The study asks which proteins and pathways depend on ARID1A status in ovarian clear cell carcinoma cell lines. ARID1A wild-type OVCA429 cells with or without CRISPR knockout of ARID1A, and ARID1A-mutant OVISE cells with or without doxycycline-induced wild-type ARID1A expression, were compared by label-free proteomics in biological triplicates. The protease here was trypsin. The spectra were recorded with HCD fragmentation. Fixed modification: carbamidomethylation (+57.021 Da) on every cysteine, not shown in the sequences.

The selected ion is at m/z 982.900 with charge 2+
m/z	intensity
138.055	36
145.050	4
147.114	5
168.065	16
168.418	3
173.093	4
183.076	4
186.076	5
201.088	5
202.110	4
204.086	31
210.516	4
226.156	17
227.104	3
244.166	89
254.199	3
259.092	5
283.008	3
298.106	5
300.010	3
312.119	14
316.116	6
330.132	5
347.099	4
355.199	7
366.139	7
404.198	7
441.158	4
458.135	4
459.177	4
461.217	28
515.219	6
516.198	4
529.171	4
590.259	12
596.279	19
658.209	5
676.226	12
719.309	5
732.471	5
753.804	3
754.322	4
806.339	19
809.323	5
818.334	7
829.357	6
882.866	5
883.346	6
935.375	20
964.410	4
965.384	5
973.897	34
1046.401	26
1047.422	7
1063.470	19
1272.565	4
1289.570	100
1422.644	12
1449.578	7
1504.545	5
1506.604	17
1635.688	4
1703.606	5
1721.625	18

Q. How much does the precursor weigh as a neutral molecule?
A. The m/z less the proton mass (1.00728), all multiplied by 2, is 1963.785 Da.

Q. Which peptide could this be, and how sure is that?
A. EAEEGCPEKESEEGCPK
Reliability: 99%
Alternatives: -

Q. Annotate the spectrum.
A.
ion	m/z
y1+	147.114
a2+	173.093
b2-H2O+	183.076
b2+	201.088
y2-H2O+	226.156
int PE	227.104
y2+	244.166
int EE	259.092
int EEG-H2O	298.106
b3-H2O+	312.119
int EEG	316.116
b3+	330.132
int PEK	355.199
y3+	404.198
b4-H2O+	441.158
b4+	459.177
y4+	461.217
b5+	516.198
y5+	590.259
b6-H2O+	658.209
b6+	676.226
y6+	719.309
y13++	753.804
y7+	806.339
y14-H2O++	809.323
y14++	818.334
y15++	882.866
y8+	935.375
p-H2O++	973.897
y9+	1063.470
y11-NH3+	1272.565
y11+	1289.570
y12+	1449.578
b13+	1504.545
y13+	1506.604
y14+	1635.688
b15-H2O+	1703.606
b15+	1721.625

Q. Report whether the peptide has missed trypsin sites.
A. 1, located after K9.